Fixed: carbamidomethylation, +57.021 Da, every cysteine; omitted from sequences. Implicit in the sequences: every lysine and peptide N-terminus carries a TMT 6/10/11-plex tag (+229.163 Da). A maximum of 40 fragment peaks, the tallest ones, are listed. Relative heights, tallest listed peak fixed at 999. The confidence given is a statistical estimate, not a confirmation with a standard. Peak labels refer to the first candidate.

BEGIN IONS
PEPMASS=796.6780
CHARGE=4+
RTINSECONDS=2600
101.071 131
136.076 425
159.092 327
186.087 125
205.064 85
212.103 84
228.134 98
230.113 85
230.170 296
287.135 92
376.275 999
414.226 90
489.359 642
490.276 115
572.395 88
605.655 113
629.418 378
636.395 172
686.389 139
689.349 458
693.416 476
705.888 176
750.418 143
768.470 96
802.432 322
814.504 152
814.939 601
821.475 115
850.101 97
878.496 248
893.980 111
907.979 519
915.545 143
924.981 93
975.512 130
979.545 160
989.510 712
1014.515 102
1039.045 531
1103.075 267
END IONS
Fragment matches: 101.071 is immonium Q; 136.076 is immonium Y; 159.092 is immonium W; 186.087 is internal GQ; 205.064 is internal GM(ox); 212.103 is internal QT-18; 228.134 is internal VQ; 230.113 is internal QT; 230.170 is tag ion; 287.135 is internal QTG; 376.275 is y1; 489.359 is y2; 490.276 is y7^2; 572.395 is y3-64; 629.418 is y4-64; 636.395 is y3; 686.389 is b9^2; 689.349 is b5; 693.416 is y4; 750.418 is b10^2; 802.432 is b6; 814.939 is b11^2; 821.475 is y5; 878.496 is y6; 907.979 is b12^2; 915.545 is y7-64; 979.545 is y7; 989.510 is b13^2; 1014.515 is b8; 1039.045 is b14^2; 1103.075 is b15^2
Proposed peptides: {"AAGMELPDKQEWYVQTGQGM(ox)LK": 0.99}
PTMs: oxidation on M20
Intensity explained: 90%
Source protein: Tungsten ABC transporter substrate-binding protein (DQK91_04890, A0A6P1ZKL6)
Position in protein: 157-178
Organism: Oceanidesulfovibrio marinus
Precursor neutral mass: 3182.683 Da

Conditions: Organism of origin: Oceanidesulfovibrio marinus. Conditions of this sample: run type: fraction series; strain: CS1; material: cells. enzyme=trypsin. Recorded with HCD fragmentation (instrument: Q Exactive Plus).